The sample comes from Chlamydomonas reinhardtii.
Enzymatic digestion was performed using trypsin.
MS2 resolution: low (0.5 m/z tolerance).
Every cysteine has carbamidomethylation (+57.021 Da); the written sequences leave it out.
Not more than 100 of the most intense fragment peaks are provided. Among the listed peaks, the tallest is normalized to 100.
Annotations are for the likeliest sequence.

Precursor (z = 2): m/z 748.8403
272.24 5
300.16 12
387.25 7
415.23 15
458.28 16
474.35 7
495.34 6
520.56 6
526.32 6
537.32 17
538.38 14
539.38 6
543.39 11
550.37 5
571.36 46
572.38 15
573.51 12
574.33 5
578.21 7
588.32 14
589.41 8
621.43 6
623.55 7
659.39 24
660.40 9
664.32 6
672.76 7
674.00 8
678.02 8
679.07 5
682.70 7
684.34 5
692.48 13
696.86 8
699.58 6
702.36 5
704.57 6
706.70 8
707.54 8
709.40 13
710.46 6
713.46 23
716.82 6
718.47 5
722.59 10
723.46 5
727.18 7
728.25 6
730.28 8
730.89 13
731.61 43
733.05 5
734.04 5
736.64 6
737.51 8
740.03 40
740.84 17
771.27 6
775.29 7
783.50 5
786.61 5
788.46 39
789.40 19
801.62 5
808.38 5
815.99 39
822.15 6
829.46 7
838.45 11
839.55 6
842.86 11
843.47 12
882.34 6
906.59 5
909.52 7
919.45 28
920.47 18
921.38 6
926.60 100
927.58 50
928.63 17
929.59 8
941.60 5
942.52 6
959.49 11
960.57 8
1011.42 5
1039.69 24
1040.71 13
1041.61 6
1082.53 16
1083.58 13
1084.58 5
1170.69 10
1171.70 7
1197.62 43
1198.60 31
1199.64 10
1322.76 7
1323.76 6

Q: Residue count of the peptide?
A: Length: 12 residues.

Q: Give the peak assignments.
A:
y4: 474.35
y5 +N: 588.32
y6 +A: 659.39
y7 +E: 788.46
y8 +M: 919.45
y9 +Y: 1082.53
y10 +D: 1197.62
y11²⁺ +W: 692.48
b2 +IW: 300.16
b3 +D: 415.23
b4 +Y: 578.21
b5 +M: 709.40
b6 +E: 838.45
b7 +A: 909.52
y5-NH3: 571.36
a2: 272.24
a3: 387.25
a4: 550.37
precursor-H2O²⁺: 740.03
y5-NH3 13C: 572.38
y6 13C: 660.40
b5 13C: 710.46
y7 13C: 789.40
b6 13C: 839.55
y8 13C: 920.47
y9 13C: 1083.58
y10 13C: 1198.60

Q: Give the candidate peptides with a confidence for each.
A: IWDYMEANDIAR
Confidence in the match: almost certain

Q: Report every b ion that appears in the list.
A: b2, b3, b4, b5, b6 and b7.